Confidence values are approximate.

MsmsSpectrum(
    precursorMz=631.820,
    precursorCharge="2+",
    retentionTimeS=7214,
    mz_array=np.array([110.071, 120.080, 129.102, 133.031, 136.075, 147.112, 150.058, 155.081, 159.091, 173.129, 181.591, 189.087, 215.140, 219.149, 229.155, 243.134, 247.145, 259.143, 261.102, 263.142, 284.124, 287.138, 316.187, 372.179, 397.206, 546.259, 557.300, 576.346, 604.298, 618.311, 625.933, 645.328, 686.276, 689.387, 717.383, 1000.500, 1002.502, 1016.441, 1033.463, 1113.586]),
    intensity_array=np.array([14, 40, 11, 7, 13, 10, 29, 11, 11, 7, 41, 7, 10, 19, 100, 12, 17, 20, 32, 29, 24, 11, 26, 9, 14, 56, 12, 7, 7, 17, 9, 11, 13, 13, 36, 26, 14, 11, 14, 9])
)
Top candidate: FVIEEVPGELM - almost certain
Theoretical neutral mass: 1261.6264 Da
Explained intensity: 45%
Bond coverage: 5 of 10
Peptide ends: one end was not made by the enzyme
Stretches of unproven order: F1-V2, I3-E5, P7-E9
Peak assignments: 546.259: y5 | 120.080: F immonium | 717.383: b6 | 150.058: y1 | 263.142: y2 | 1000.500: b9 | 284.124: PGE internal | 219.149: a2 | 618.311: b5 | 247.145: b2 | 397.206: PGEL internal | 689.387: a6 | 645.328: y6 | 1113.586: b10 | 372.179: IEE internal

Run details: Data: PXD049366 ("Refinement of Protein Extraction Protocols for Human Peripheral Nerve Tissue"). This sample is of Homo sapiens origin. Proteins were cut into peptides with trypsin. Instrument and fragmentation method: Orbitrap Eclipse, HCD.